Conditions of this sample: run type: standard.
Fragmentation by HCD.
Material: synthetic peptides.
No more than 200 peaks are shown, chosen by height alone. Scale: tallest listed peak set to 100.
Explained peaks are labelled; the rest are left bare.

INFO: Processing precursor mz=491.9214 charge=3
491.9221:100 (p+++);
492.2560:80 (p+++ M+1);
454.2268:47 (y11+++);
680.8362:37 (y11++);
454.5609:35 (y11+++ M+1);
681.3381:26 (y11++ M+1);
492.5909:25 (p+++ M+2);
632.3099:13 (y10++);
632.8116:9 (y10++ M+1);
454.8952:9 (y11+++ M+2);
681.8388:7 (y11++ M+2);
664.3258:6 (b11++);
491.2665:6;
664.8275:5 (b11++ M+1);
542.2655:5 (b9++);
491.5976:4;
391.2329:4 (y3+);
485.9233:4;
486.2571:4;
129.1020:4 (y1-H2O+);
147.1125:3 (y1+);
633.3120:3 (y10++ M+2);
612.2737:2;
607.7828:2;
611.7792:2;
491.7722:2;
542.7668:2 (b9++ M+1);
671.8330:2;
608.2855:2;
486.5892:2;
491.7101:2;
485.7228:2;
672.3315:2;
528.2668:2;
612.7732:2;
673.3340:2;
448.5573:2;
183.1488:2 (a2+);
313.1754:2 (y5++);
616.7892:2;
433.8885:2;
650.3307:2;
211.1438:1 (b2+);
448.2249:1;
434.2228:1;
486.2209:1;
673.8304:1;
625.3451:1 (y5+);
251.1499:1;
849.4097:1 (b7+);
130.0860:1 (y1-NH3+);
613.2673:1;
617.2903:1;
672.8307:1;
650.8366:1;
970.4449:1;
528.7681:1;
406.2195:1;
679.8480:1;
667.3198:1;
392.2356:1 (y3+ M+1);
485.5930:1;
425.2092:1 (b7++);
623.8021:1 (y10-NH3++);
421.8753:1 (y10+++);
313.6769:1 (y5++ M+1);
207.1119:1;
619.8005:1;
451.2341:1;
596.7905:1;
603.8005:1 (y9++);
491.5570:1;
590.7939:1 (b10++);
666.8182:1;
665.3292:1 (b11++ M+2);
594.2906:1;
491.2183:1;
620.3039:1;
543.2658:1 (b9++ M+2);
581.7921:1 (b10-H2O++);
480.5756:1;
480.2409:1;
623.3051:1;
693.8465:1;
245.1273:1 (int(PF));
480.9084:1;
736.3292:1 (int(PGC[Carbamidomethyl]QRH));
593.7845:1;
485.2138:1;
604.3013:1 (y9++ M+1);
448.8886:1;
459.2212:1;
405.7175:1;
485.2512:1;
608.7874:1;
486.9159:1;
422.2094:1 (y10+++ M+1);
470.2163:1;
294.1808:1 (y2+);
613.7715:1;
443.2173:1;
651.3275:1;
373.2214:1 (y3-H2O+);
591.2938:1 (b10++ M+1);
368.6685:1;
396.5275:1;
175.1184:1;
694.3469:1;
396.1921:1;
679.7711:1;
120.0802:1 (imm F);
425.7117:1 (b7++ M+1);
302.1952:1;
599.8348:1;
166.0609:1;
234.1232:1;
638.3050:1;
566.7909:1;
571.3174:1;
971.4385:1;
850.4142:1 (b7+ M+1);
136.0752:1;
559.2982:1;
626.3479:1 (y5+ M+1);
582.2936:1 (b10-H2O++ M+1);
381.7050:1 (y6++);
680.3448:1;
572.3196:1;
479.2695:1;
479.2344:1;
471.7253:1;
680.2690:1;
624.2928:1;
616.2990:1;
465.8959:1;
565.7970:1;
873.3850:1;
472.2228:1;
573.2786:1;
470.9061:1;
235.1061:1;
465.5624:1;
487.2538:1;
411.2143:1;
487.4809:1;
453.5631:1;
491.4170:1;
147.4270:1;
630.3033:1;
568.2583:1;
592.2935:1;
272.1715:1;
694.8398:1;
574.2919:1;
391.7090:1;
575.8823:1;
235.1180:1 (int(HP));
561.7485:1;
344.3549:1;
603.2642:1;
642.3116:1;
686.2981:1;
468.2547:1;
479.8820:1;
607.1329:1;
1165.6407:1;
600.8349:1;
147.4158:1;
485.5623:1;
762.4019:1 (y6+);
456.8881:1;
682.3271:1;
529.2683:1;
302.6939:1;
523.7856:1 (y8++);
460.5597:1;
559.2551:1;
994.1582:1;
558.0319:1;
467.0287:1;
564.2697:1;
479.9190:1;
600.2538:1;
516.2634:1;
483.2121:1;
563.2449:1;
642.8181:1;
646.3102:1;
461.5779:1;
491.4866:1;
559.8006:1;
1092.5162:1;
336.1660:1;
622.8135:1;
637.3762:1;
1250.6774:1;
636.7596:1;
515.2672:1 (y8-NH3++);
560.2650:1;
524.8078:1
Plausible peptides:
- LPGC[Carbamidomethyl]QRHPHPFK (0.99)
Modified residues: carbamidomethylation on C4
Monoisotopic mass: 1472.7459 Da
Backbone bonds with an ion: 9 of 11